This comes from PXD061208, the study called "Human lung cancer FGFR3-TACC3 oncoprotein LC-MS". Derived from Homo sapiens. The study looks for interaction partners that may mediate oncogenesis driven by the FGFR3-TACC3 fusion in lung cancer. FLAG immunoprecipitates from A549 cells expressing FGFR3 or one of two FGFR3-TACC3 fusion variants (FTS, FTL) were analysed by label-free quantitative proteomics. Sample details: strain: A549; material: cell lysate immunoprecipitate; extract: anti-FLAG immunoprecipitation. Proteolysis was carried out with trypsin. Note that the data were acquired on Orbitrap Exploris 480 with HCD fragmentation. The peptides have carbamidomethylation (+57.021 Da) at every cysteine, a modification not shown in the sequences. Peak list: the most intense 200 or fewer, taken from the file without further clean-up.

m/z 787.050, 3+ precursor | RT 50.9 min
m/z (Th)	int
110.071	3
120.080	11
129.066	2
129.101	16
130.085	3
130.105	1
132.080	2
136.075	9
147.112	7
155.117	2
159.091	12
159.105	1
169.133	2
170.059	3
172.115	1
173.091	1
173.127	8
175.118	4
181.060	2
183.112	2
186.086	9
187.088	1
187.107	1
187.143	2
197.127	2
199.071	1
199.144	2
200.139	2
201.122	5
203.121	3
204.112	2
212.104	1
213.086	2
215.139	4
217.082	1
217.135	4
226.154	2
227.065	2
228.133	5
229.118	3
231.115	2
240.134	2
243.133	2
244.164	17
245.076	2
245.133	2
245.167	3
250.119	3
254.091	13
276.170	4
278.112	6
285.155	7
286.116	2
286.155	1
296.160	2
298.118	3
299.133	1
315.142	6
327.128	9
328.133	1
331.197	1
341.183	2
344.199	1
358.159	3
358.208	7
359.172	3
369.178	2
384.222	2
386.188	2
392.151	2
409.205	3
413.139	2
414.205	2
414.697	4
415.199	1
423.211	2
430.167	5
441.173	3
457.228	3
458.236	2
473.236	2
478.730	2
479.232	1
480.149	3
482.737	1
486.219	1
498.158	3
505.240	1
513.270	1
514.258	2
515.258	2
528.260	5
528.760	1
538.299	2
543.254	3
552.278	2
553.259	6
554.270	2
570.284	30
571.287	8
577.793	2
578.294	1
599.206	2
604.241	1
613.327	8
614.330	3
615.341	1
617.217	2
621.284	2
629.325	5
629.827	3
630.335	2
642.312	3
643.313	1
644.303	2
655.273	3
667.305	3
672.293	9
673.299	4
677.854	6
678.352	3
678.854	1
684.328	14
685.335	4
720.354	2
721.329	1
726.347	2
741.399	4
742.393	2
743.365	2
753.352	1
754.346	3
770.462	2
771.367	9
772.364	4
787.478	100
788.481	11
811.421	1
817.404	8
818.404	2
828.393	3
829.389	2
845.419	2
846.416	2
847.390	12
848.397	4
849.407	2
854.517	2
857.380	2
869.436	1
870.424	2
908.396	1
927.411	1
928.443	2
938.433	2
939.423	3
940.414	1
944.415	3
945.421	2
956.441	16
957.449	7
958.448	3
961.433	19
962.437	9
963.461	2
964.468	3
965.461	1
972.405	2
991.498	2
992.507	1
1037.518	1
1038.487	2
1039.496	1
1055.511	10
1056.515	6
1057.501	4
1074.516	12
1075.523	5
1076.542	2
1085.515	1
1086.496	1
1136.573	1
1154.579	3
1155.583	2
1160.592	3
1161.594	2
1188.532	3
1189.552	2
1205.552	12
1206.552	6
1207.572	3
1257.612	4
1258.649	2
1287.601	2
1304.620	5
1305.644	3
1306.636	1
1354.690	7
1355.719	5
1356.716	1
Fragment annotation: y1 (147.112), y2 (244.164), y3 (358.208), y4 (473.236), y5 (570.284), y6 (684.328), y7 (847.390), y8 (961.433), y9 (1074.516), y10 (1205.552), y11 (1304.620), b2 (315.142), b3 (430.167), b4 (543.254), b5 (672.293), b6 (771.367), b7 (828.393), b8 (956.441), b9 (1055.511), b10 (1154.579), y1-H2O (129.101), y1-NH3 (130.085), y2-H2O (226.154), y3-NH3 (341.183), y5-H2O (552.278), y5-NH3 (553.259), y6-NH3 (667.305), y8-NH3 (944.415), y9-NH3 (1057.501), y10-NH3 (1188.532), y11-NH3 (1287.601), y11-NH3²⁺ (644.303), b2-NH3 (298.118), b3-NH3 (413.139), b5-NH3 (655.273), b6-H2O (753.352), b6-NH3 (754.346), b8-H2O (938.433), b8-NH3 (939.423), b9-NH3 (1038.487), b10-H2O (1136.573), a4 (515.258), a6 (743.365), a8 (928.443), int. GQ (186.086), int. VV (199.144), int. QV-CO (200.139), int. DL-CO (201.122), int. VM-CO (203.121), int. NP (212.104), int. PD (213.086), int. LE-CO (215.139), int. QV (228.133), int. DL (229.118), int. VM (231.115), int. LE (243.133), int. NY-CO (250.119), int. NY (278.112), int. VGQ (285.155), int. NPD (327.128), int. VML (344.199), int. DLE (358.159), int. MLN (359.172), int. VGQV (384.222), int. NYN (392.151), int. NPDN (441.173), int. DLEV (457.228), int. QDLE (486.219), int. LNYN (505.240), immonium Y (136.075), immonium W (159.091), y1-H2O+i (130.105), int. GQ+i (187.088), y2+i (245.167), int. VGQ+i (286.155), int. NPD+i (328.133), y5+i (571.287), b5+i (673.299), y6+i (685.335), b6+i (772.364), b7+i (829.389), y7+i (848.397), y7+2i (849.407), y8-NH3+i (945.421), b8+i (957.449), b8+2i (958.448), y8+i (962.437), b9-NH3+i (1039.496), b9+i (1056.515), y9+i (1075.523), b10+i (1155.583), y10+i (1206.552)
Top candidate: WQDLEVGQVVMLNYNPDNPK - near certain
Mods: none; Formula: C105H159N27O33S; Explained intensity: 55%; Backbone bonds with an ion: 18 of 19; Species: Homo sapiens; Observed mass: 2358.128 Da